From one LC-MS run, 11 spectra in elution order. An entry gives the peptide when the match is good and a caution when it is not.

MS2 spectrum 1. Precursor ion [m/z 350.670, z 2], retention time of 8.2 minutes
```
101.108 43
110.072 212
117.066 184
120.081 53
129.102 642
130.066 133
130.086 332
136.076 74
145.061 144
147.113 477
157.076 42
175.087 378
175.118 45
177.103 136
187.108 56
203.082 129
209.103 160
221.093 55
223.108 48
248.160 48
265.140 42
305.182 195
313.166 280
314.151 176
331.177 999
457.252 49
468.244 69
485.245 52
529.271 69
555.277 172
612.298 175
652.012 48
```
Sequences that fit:
1. SGSYGTK picked at isotope +1 - firm
Order not fixed by the main ion series: none
Marked peaks:
- Imm-K, 101.108
- a2, 117.066
- y1-H2O, 129.102
- y1-NH3, 130.086
- Imm-Y, 136.076
- b2, 145.061
- y1, 147.113
- y2, 248.160
- y3, 305.182
- y4, 468.244
- y5, 555.277
- y6, 612.298

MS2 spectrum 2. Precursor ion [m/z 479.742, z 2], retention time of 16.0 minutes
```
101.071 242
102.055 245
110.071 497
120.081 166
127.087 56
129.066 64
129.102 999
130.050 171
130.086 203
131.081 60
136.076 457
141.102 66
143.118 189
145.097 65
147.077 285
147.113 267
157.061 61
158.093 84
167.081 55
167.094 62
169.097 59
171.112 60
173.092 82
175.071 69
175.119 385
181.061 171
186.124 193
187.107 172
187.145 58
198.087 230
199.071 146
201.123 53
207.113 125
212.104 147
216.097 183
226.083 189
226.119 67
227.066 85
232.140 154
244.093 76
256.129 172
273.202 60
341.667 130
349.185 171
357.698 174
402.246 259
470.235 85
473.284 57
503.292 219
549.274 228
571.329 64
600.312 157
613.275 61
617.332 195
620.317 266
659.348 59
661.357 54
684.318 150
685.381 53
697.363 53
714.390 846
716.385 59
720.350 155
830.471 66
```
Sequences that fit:
1. QDPNTGLGR picked at isotope +1 - firm
Order not fixed by the main ion series: Q1-D2, G6-L7
Marked peaks:
- a1, 101.071
- y1-NH3, 158.093
- y1, 175.119
- a2, 216.097
- b2-H2O, 226.083
- b2-NH3, 227.066
- y2, 232.140
- b2, 244.093
- y7-NH3++, 349.185
- y7++, 357.698
- y4, 402.246
- precursor-H2O++, 470.235
- y5, 503.292
- y6-NH3, 600.312
- y6, 617.332
- y7-NH3, 697.363
- y7, 714.390

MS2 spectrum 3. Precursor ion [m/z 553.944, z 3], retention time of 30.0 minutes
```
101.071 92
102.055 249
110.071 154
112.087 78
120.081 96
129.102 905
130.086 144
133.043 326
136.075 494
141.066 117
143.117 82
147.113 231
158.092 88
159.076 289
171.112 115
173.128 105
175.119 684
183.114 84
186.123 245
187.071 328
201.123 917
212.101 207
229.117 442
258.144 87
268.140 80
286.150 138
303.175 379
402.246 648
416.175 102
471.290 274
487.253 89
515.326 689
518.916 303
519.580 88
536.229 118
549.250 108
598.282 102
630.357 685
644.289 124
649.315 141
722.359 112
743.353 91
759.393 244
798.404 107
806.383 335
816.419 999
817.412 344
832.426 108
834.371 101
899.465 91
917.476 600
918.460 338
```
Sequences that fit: not identified

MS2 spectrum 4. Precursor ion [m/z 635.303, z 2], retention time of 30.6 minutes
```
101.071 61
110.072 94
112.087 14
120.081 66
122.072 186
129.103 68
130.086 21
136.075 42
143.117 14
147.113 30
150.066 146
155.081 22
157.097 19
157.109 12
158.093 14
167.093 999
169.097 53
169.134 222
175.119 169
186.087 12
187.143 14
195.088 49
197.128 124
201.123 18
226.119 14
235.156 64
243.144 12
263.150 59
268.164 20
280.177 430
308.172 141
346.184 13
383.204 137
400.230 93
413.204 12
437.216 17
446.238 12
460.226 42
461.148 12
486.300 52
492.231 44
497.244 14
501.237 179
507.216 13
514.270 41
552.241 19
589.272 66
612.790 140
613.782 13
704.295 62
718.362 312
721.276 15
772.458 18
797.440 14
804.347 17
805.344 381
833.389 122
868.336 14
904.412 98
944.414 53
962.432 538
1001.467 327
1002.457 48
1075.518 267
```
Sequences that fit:
1. H(+57.02)IEDGFNPGAR - tentative
2. (+57.02)-HIEDGFNPGAR - speculative
Marked peaks for the leading candidate:
- Imm-H, 110.072
- Imm-R-NH3, 112.087
- Imm-F, 120.081
- int(PG), 155.081
- y1-H2O, 157.109
- y1-NH3, 158.093
- a1, 167.093
- y1, 175.119
- int(PGA), 226.119
- a2, 280.177
- b2, 308.172
- y4-NH3, 383.204
- y4, 400.230
- b3, 437.216
- y5-NH3, 497.244
- y5, 514.270
- b4, 552.241
- y7, 718.362
- y8, 833.389
- y9-H2O, 944.414
- y9, 962.432
- y10, 1075.518

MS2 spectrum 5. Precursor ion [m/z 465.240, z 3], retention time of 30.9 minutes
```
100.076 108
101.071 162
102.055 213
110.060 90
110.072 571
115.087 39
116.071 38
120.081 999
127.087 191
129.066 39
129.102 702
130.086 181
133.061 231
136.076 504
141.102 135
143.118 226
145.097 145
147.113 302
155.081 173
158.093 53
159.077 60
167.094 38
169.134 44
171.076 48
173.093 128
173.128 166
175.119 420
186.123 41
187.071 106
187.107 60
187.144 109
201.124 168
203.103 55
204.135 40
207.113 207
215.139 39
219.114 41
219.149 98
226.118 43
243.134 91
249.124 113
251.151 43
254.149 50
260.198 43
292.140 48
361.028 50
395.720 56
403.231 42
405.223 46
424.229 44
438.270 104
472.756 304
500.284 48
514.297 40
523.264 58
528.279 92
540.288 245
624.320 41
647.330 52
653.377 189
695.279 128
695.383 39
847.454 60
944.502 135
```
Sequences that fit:
1. ATFEPGHLHVER picked at isotope +1 - firm
Order not fixed by the main ion series: A1-T2, F3-E4, V10-E11
Marked peaks:
- Imm-E, 102.055
- Imm-H, 110.072
- Imm-F, 120.081
- a2, 145.097
- b2-H2O, 155.081
- y1-NH3, 158.093
- b2, 173.093
- y1, 175.119
- int(TF), 249.124
- int(HL), 251.151
- int(PGH), 292.140
- y6++, 395.720
- y3, 403.231
- int(PGHL), 405.223
- y7++, 424.229
- y8++, 472.756
- y4-NH3, 523.264
- y9-H2O++, 528.279
- y4, 540.288
- y5, 653.377
- y7, 847.454
- y8, 944.502

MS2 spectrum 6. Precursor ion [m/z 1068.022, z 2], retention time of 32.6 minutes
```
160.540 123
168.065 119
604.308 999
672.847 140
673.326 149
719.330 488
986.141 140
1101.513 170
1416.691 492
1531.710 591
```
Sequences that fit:
1. ITAVGYGESRPVADN(+0.98)ATEAGR - tentative
Marked peaks:
- y6, 604.308
- y7, 719.330
- y11, 1101.513
- b14, 1416.691
- b15, 1531.710

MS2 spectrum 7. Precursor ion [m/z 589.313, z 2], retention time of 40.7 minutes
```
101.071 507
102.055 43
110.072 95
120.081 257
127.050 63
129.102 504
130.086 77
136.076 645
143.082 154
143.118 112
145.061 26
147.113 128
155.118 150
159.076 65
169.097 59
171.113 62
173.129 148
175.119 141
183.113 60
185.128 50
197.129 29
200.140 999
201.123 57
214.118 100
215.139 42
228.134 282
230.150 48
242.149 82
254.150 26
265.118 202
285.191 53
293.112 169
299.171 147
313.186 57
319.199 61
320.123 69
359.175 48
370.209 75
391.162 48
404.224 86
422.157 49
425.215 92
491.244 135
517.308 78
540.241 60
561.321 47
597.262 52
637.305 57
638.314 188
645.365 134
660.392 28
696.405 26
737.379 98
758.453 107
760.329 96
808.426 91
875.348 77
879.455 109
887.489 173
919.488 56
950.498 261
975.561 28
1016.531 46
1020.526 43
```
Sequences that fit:
1. (+57.02)-AVAAAVFGDATK - fair
Marked peaks:
- a1, 101.071
- Imm-F, 120.081
- y1-H2O, 129.102
- y1-NH3, 130.086
- int(AA), 143.082
- int(VA-CO), 143.118
- y1, 147.113
- int(VA), 171.113
- a2, 200.140
- int(AAA), 214.118
- b2, 228.134
- y2-H2O, 230.150
- int(VAA), 242.149
- b3, 299.171
- int(VAAA), 313.186
- y3, 319.199
- int(FGD), 320.123
- b4, 370.209
- int(FGDA), 391.162
- y5, 491.244
- y6, 638.314
- y7, 737.379
- y8, 808.426
- y9, 879.455
- y10, 950.498

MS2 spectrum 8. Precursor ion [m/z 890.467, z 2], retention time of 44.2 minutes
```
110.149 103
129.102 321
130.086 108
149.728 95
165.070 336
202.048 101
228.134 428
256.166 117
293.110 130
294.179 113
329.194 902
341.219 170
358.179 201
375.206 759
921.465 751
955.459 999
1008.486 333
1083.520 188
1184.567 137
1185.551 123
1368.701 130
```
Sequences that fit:
1. VQLAALTQPAAQSGN(+0.98)GPR - good
Order not fixed by the main ion series: V1-Q2, A5-L6, P9-N15, G16-R18
Marked peaks:
- b2, 228.134
- int(LAA), 256.166
- y3, 329.194
- b3, 341.219
- y10, 955.459
- y11, 1083.520
- y12, 1184.567
- y14, 1368.701

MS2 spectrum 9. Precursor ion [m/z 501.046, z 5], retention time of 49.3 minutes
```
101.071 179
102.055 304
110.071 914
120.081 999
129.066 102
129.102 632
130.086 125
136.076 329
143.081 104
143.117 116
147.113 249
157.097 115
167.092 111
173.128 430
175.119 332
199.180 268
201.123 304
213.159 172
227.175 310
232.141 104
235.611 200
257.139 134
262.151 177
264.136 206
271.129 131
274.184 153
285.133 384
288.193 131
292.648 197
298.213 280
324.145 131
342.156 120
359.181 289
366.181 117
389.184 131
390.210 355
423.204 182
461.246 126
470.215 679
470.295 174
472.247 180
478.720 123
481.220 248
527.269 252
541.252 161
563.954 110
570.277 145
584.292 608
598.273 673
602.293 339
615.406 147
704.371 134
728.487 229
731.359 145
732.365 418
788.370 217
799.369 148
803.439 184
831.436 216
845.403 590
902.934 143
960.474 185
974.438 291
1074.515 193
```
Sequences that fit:
1. HFGQAGVDSLRPYVEGGFGHQSR - firm
Specificity: one end was not made by the enzyme; Order not fixed by the main ion series: H1-F2, S9-V14
Marked peaks:
- Imm-Q, 101.071
- Imm-E, 102.055
- Imm-H, 110.071
- Imm-F, 120.081
- int(AG), 129.066
- int(GV-CO), 129.102
- Imm-Y, 136.076
- int(GV), 157.097
- int(SL-CO), 173.128
- y1, 175.119
- int(SL), 201.123
- b4++, 235.611
- a2, 257.139
- y2, 262.151
- y4++, 264.136
- b5++, 271.129
- b2, 285.133
- y5++, 292.648
- b3-H2O, 324.145
- b3, 342.156
- y6++, 366.181
- y3, 390.210
- y8++, 423.204
- b4, 470.215
- y9-H2O++, 478.720
- y4, 527.269
- b5, 541.252
- y15+++, 563.954
- a6, 570.277
- y5, 584.292
- b6, 598.273
- y16+++, 602.293
- y6, 731.359
- y7, 788.370
- y8, 845.403
- y16++, 902.934
- y9, 974.438

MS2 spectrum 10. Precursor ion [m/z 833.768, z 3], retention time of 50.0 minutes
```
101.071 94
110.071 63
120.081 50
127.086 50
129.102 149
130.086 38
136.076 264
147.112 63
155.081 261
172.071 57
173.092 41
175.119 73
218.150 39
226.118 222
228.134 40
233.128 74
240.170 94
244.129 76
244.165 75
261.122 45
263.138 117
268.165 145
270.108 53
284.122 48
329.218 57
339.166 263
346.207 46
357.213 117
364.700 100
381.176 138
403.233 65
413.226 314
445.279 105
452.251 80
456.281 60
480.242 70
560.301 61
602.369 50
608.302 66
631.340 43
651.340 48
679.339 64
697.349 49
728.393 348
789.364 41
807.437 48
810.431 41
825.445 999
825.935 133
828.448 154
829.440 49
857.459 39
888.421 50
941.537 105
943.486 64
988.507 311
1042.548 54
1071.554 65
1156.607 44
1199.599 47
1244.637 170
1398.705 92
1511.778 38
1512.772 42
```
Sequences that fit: no confident match

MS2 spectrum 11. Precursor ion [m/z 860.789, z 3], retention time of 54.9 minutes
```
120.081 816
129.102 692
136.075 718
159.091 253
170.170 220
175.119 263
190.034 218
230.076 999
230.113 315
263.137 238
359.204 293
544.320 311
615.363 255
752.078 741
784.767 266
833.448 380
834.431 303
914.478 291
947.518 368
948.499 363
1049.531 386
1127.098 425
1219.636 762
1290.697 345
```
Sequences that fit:
1. DNPPPGVSLDAILAGLTDAFAGKPSR picked at isotope +1 - good
Order not fixed by the main ion series: D1-N2, P4-L13, G15-L16, A19-F20, G22-K23, P24-S25
Marked peaks:
- Imm-F, 120.081
- y1, 175.119
- b2, 230.076
- y3, 359.204
- y5, 544.320
- y6, 615.363
- y8, 833.448
- y9, 948.499
- y10, 1049.531
- y23++, 1127.098
- y12, 1219.636
- y13, 1290.697

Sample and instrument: Peptides were produced with trypsin as the protease. Acquired on Q Exactive HF with HCD.